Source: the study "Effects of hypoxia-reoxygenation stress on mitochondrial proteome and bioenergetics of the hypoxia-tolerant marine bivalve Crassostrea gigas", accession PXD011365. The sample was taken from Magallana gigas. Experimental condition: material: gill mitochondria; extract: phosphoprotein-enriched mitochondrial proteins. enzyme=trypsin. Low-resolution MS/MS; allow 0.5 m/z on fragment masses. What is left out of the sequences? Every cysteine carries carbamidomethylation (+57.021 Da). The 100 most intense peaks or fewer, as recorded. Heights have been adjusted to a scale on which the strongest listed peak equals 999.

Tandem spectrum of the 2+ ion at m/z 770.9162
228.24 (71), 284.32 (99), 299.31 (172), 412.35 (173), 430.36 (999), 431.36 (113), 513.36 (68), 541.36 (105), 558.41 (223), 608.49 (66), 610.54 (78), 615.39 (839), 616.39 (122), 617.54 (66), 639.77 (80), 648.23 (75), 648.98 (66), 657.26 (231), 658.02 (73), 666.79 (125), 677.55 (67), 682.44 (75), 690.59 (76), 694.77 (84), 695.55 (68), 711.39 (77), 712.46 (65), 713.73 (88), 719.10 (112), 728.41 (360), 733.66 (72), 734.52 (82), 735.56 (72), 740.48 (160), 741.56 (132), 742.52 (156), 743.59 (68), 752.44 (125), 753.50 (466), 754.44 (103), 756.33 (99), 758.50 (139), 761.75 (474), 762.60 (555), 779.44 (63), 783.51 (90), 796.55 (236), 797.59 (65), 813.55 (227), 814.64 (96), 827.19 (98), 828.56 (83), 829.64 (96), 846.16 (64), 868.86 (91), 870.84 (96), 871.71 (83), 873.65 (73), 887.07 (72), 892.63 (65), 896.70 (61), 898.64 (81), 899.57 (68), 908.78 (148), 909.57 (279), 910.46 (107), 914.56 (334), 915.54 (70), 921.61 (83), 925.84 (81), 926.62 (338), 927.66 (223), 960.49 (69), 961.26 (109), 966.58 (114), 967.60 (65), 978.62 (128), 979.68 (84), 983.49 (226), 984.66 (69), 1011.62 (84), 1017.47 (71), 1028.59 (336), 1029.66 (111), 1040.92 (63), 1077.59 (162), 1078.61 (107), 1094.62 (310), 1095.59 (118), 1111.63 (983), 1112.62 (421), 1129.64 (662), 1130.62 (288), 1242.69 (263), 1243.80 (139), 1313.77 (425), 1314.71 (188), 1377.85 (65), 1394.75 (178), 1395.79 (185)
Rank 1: NIAITNWLGQPWK [high, 99%]
PTMs: none; Elemental formula: C73H109N19O18; Error: -1.3 ppm; Matched intensity: 64%; Bond coverage: 10 of 12; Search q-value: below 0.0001; Residues the ladder does not order: N1-I2, P11-W12
Ion assignments:
| m/z | ion |
|---|---|
| 430.36 | y3 |
| 558.41 | y4 |
| 615.39 | y5 |
| 728.41 | y6 |
| 914.56 | y7 |
| 1028.59 | y8 |
| 1129.64 | y9 |
| 1242.69 | y10 |
| 1313.77 | y11 |
| 228.24 | b2 |
| 299.31 | b3 |
| 412.35 | b4 |
| 513.36 | b5 |
| 813.55 | b7 |
| 926.62 | b8 |
| 983.49 | b9 |
| 1111.63 | b10 |
| 1394.75 | b12 |
| 541.36 | y4-NH3 |
| 711.39 | y6-NH3 |
| 796.55 | b7-NH3 |
| 909.57 | b8-NH3 |
| 966.58 | b9-NH3 |
| 1094.62 | b10-NH3 |
| 1377.85 | b12-NH3 |
| 761.75 | parent-H2O++ |
| 431.36 | y3 13C |
| 616.39 | y5 13C |
| 797.59 | b7-NH3 13C |
| 814.64 | b7 13C |
| 910.46 | b8-NH3 13C |
| 915.54 | y7 13C |
| 927.66 | b8 13C |
| 967.60 | b9-NH3 13C |
| 984.66 | b9 13C |
| 1029.66 | y8 13C |
| 1095.59 | b10-NH3 13C |
| 1112.62 | b10 13C |
| 1130.62 | y9 13C |
| 1243.80 | y10 13C |
| 1314.71 | y11 13C |
| 1395.79 | b12 13C |